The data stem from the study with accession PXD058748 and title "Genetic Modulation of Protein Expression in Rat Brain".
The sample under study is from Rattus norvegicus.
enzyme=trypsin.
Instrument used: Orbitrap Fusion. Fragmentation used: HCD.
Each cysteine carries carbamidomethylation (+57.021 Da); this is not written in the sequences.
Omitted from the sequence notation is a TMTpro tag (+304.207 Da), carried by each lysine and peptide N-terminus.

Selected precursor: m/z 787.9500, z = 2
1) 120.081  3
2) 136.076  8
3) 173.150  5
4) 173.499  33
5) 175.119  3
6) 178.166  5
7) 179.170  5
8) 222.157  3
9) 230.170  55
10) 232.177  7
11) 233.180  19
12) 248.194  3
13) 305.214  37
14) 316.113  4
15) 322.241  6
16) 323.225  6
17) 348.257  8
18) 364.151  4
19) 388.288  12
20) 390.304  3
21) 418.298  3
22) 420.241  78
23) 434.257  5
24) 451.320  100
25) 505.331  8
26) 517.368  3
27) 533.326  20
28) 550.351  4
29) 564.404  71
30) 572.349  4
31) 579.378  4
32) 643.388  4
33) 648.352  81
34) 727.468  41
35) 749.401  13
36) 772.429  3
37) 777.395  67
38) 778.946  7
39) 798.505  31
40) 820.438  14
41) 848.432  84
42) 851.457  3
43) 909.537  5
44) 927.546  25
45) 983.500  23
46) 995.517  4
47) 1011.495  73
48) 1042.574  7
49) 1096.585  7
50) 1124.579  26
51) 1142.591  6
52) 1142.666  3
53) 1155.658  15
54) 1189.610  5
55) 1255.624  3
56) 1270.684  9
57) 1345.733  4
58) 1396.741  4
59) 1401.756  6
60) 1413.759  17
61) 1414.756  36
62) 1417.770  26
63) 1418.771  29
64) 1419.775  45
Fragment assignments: y1 451.32, b5 848.43, b3 648.35, b1 420.24, b6 1011.50, y2 564.40, b4 777.40, y3 727.47, whole tag 305.21, y4 798.51, b7 1124.58, y5 927.55, a6 983.50, b2 533.33, y7 1155.66, a5 820.44, a4 749.40, Y immonium 136.08, a2 505.33, y6 1042.57, a7 1096.59, parent-H2O^2 778.95, y5-H2O 909.54, EAY internal 364.15, DEA internal 316.11
Best match: DLDEAYLK
Estimated probability: 99%
PTMs: only the fixed ones
Precursor error: +0.4 ppm
Matched intensity: 68%
Bond coverage: 7 of 7
Protein match: Shisa family member 7 (Shisa7, D3ZPJ0)
Protein positions: 349-356
Neutral mass: 1573.885 Da
Order not fixed by the main ion series: none